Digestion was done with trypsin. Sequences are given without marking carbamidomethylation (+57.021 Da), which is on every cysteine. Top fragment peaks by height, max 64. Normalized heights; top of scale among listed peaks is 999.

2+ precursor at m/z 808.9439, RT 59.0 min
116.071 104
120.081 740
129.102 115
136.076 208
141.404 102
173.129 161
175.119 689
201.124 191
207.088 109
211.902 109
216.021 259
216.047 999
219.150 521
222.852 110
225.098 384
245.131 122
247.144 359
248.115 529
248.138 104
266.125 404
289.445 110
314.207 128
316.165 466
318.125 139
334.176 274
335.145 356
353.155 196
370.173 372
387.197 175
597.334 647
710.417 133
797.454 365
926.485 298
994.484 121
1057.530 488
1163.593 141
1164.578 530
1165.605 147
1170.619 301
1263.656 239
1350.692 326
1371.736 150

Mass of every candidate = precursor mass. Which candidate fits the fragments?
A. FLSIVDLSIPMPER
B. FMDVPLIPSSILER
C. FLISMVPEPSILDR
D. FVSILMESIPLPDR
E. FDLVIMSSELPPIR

D. Matched b and y fragment ions: 2 for A, 1 for B, 2 for C, 10 for D and 1 for E.

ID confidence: 99%
Peak labels: 120.081 = immonium F; 175.119 = y1; 597.334 = y5; 219.150 = a2; 1057.530 = y9; 316.165 = b3-H2O; 370.173 = y3-NH3; 797.454 = y7; 247.144 = b2; 1170.619 = y10; 926.485 = y8; 334.176 = b3; 201.124 = internal SI; 387.197 = y3; 173.129 = internal SI-CO; 710.417 = y6; 314.207 = internal SIL; 245.131 = internal LM